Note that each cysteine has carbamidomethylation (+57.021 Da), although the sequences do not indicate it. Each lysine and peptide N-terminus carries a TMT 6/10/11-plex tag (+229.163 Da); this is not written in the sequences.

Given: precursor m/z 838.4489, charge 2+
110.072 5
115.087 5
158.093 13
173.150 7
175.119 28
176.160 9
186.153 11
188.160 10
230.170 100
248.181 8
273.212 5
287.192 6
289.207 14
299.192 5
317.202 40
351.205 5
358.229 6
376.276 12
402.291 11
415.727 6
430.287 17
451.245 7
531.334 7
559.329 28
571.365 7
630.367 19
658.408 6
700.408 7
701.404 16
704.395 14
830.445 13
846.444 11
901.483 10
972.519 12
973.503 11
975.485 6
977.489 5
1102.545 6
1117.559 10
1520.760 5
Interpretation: SIEAAEAAVASSGQR, probability 99%
Mods: only the fixed ones | Monoisotopic mass: 1674.8740 Da | Cleavages seen: 9 of 14 | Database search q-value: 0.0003 | Measured neutral mass: 1674.883 Da | Residues whose order the peaks leave open: V9-Q14
Identified fragments: 175.119 -> y1 | 846.444 -> y9 | 975.485 -> y10 | 1117.559 -> y12 | 317.202 -> b1 | 430.287 -> b2 | 559.329 -> b3 | 630.367 -> b4 | 701.404 -> b5 | 830.445 -> b6 | 901.483 -> b7 | 972.519 -> b8 | 158.093 -> y1-NH3 | 289.207 -> a1 | 402.291 -> a2 | 531.334 -> a3 | 230.170 -> intact tag

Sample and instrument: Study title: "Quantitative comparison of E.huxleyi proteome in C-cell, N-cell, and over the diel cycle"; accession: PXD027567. The sample analysed here came from Emiliania huxleyi. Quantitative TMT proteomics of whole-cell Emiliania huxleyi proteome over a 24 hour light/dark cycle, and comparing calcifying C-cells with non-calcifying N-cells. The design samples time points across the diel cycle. Cleaved with trypsin. The measurements used Q Exactive HF as the mass spectrometer and HCD for fragmentation.